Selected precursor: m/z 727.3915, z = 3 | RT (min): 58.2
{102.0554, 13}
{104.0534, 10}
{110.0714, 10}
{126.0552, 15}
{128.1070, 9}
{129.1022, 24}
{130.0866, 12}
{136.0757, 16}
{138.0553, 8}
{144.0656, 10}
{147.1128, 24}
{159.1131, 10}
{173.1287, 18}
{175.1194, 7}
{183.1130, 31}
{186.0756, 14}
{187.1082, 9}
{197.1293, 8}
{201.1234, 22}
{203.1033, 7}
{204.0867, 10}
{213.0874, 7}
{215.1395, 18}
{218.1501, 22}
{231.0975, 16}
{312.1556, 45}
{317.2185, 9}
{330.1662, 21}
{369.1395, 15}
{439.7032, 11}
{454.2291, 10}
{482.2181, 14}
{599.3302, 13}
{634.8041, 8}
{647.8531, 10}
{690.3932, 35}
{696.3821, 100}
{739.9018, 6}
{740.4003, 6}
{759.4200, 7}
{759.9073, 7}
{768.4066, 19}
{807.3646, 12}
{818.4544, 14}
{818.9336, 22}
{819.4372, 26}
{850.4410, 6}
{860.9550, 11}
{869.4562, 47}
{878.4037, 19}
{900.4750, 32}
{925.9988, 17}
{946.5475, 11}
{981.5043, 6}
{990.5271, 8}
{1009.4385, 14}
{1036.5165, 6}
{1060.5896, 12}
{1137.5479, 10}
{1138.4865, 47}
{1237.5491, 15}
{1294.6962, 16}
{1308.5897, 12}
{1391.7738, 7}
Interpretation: VTEITTGSPPHNKQPIFGTR [0.90]
Modified residues: none; Molecular formula: C96H154N28O30; Matched intensity: 56%; Bond coverage: 14 of 19; Order not fixed by the main ion series: V1-T2, P15-T19
Peak annotations: E immonium at 102.0554, H immonium at 110.0714, a2 at 173.1287, y1 at 175.1194, b2-H2O at 183.1130, internal IT-H2O at 197.1293, b2 at 201.1234, internal TT at 203.1033, internal TE-H2O at 213.0874, internal IT at 215.1395, internal TE at 231.0975, b3-H2O at 312.1556, b3 at 330.1662, y10 2+ at 599.3302, y11 2+ at 647.8531, y6 at 690.3932, y12 2+ at 696.3821, y13 2+ at 739.9018, y13 2+ isotope at 740.4003, y14 2+ at 768.4066, y7 at 818.4544, y15 2+ at 818.9336, y15 2+ isotope at 819.4372, y16 2+ at 869.4562, y17 2+ at 925.9988, y8 at 946.5475, y18-H2O 2+ at 981.5043, y18 2+ at 990.5271, y9 at 1060.5896, y11 at 1294.6962

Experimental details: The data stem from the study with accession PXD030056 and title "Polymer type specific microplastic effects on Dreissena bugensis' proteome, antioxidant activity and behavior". The sample was taken from Dreissena rostriformis bugensis. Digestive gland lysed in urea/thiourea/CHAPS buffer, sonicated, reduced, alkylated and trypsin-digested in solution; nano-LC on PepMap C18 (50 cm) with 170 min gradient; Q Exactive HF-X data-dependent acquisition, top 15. Proteolysis was carried out with trypsin. Mass spectrometer used: Q Exactive HF-X.